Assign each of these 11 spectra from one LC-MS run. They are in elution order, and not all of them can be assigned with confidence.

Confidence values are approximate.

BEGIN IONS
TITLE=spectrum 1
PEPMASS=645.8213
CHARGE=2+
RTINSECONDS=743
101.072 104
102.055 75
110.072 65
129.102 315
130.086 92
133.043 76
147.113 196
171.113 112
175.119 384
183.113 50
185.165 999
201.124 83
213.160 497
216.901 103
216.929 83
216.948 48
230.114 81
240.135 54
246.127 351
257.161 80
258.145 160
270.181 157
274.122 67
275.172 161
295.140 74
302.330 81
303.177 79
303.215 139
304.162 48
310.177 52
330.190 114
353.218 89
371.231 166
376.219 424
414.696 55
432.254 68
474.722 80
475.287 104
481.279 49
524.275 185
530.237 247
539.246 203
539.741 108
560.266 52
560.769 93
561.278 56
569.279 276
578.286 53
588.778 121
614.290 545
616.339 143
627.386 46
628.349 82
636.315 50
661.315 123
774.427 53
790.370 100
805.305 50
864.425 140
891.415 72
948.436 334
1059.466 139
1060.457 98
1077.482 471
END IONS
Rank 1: LVEGTENDEKR isolated at M+1
Est. probability: 90%
Ion assignments: Imm-E 102.055 | y1 175.119 | a2 185.165 | b2 213.160 | int. EK-H2O 240.135 | int. EK 258.145 | y2 303.215 | y3 432.254 | y8(2+) 474.722 | y9-H2O(2+) 530.237 | y9(2+) 539.246 | y10(2+) 588.778 | precursor-H2O(2+) 636.315 | y6 790.370 | y7 891.415 | y8 948.436 | y9-H2O 1059.466 | y9-NH3 1060.457 | y9 1077.482

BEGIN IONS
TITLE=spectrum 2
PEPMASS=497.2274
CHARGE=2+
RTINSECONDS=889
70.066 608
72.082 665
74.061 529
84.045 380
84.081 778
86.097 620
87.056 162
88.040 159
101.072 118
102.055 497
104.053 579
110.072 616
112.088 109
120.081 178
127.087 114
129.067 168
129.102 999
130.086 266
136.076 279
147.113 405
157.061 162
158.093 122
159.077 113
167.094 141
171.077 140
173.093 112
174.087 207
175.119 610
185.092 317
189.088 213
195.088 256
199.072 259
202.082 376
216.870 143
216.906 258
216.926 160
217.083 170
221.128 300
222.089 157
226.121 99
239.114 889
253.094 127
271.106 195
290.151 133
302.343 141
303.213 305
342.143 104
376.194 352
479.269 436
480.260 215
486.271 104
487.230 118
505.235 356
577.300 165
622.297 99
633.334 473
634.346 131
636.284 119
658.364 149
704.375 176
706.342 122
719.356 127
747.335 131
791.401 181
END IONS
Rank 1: DTAESDLSR
Est. probability: 70%
Ion assignments: Imm-T 74.061 | Imm-E-H2O 84.045 | Imm-L/I 86.097 | a1 88.040 | Imm-E 102.055 | Imm-R-NH3 112.088 | y1-NH3 158.093 | y1 175.119 | a2 189.088 | b2-H2O 199.072 | b2 217.083 | y5 577.300 | y6 706.342

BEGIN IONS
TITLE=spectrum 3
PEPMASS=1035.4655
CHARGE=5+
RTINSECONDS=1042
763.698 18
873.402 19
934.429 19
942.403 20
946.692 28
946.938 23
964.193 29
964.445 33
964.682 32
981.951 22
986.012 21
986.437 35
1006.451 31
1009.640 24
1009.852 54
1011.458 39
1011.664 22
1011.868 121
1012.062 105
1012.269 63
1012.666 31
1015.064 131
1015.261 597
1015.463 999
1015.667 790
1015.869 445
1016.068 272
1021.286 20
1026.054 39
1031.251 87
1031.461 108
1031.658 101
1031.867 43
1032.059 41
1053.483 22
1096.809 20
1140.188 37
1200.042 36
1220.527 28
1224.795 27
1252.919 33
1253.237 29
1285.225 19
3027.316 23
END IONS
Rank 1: none found

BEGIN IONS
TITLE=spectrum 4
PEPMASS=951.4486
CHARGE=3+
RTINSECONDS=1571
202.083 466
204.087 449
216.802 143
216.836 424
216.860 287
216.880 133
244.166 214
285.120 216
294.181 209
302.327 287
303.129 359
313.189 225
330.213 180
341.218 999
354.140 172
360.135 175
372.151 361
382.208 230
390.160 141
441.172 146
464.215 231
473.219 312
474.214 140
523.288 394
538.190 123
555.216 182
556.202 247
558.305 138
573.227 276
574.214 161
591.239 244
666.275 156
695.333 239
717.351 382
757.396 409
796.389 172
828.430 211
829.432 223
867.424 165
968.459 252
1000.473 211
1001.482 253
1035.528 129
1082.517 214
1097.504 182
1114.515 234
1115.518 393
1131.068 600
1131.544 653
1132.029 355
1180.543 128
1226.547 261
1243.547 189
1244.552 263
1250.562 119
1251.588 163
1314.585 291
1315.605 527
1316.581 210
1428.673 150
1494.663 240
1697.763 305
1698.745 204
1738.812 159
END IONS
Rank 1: unidentified
A peptide near this m/z would explain some peaks: SNTSSNPPGPDSDLKKEETATGDSAAFK [z=3] - b2 202.083 | y2 294.181 | b3 303.129 | b4 390.160 | y5 523.288 | b6 591.239 | y7 695.333 | y8 796.389 | y9 867.424 | y11 1097.504 | y12 1226.547

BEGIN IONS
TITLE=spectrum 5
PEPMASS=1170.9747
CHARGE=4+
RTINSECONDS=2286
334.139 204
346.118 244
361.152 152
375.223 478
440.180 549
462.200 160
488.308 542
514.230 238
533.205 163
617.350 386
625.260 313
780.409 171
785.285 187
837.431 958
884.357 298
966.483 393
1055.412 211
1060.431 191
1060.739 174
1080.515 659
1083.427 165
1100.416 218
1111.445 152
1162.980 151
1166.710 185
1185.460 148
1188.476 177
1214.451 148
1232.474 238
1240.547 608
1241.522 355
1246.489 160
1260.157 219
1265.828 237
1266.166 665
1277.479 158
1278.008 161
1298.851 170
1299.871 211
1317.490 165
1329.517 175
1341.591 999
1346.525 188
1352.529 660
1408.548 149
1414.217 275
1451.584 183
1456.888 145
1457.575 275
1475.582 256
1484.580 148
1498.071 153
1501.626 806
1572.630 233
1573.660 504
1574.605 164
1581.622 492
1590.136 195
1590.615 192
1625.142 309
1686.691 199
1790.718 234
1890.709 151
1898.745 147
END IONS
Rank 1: none found

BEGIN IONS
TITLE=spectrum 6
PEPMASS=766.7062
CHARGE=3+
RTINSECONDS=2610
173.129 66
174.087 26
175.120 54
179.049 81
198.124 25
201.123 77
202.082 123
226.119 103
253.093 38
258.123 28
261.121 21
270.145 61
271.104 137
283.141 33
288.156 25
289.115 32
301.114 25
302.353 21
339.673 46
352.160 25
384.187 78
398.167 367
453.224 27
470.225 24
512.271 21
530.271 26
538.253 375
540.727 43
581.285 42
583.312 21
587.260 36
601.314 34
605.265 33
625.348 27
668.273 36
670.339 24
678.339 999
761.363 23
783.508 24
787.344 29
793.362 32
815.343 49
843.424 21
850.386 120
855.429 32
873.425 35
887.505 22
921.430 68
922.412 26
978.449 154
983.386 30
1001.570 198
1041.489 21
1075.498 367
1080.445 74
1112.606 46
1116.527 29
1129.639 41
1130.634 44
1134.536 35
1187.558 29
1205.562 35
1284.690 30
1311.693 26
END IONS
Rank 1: no peptide assigned

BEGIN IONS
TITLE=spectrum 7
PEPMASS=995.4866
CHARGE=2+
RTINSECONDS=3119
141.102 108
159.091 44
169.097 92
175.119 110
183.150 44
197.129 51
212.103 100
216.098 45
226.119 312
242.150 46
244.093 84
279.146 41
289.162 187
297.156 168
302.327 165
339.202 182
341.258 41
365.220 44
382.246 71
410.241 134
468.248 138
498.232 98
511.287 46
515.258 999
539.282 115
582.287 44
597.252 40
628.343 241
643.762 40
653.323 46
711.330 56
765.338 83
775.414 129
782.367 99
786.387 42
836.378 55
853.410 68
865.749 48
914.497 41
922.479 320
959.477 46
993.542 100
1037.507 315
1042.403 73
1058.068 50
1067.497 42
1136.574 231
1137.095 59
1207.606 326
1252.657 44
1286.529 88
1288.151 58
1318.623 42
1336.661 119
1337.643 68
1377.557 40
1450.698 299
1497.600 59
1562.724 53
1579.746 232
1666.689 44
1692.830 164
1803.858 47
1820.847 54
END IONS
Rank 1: none found

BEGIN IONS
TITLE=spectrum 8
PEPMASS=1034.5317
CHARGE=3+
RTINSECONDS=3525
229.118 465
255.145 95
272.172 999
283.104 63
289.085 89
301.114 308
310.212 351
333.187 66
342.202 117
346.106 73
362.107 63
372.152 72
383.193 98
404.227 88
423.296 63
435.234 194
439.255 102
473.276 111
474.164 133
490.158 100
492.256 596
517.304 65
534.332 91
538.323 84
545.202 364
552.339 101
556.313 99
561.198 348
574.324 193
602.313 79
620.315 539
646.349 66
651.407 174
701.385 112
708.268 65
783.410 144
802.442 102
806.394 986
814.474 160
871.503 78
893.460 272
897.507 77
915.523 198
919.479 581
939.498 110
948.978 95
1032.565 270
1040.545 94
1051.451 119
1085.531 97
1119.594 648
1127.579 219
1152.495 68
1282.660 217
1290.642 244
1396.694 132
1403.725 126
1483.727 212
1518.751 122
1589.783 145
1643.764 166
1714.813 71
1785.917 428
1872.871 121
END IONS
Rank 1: no reliable match

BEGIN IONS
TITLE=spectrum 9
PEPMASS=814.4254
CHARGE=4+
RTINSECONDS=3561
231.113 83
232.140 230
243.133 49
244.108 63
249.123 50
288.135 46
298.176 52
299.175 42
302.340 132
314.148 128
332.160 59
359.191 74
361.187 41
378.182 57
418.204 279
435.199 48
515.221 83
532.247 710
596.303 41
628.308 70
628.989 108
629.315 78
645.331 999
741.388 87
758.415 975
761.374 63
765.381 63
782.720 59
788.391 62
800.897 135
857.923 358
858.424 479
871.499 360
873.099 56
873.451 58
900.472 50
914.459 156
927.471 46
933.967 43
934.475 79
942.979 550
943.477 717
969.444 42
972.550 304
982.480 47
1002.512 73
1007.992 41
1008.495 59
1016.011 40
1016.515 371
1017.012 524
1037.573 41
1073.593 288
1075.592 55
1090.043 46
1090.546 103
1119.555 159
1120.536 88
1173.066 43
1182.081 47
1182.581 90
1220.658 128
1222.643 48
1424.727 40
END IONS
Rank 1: none found

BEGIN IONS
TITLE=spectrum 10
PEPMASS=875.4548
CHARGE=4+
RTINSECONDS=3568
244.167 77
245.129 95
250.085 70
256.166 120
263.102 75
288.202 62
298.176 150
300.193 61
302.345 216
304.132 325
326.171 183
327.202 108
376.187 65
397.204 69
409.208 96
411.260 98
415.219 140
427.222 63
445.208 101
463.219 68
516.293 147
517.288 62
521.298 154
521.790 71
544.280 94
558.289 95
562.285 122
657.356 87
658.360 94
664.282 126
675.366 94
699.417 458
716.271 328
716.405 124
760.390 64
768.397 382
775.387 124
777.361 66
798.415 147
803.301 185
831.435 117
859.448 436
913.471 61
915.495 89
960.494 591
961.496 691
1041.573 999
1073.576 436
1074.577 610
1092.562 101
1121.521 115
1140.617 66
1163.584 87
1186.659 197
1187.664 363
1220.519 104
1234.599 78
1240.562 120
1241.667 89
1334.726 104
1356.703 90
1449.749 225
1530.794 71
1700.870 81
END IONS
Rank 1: TMAVTSPIRVELLDFGSDPLDTVPISYSLHPK
Est. probability: 60%
Ion assignments: y2 244.167 | b3 304.132 | y9(2+) 521.298 | y7 831.435 | y17(2+) 913.471 | y9 1041.573 | y20-NH3(2+) 1092.562 | y11 1241.667 | y12 1356.703
Probable second peptide in the scan: SLVDFLLTC[+57.0215]PSQVIR [z=2] - y2 288.202 | b3 300.193 | b4 415.219 | b5 562.285 | b6 675.366 | y6 699.417 | y7 859.448 | y8 960.494 | y9 1073.576 | y10 1186.659

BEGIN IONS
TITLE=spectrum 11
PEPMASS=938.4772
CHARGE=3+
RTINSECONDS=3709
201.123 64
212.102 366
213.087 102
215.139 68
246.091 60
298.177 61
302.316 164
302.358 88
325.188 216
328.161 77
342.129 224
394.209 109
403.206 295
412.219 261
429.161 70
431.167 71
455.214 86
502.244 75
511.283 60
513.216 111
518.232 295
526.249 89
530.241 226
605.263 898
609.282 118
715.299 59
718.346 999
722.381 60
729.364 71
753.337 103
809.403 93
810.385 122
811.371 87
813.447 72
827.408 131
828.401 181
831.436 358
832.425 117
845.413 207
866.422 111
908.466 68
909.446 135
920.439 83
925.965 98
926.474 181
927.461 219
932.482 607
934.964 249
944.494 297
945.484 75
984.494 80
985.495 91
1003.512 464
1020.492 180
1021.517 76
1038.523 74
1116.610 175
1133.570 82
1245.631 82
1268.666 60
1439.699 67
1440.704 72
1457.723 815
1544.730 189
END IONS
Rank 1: no reliable match

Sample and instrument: The sample analysed here came from Giardia duodenalis assemblage B. Experimental condition: strain: WBC6; material: trophozoites; genotype: wild type (untransfected); medium: modified TYI-S-33. Enzyme used for proteolysis: trypsin. Instrument and fragmentation method: Q Exactive HF, HCD.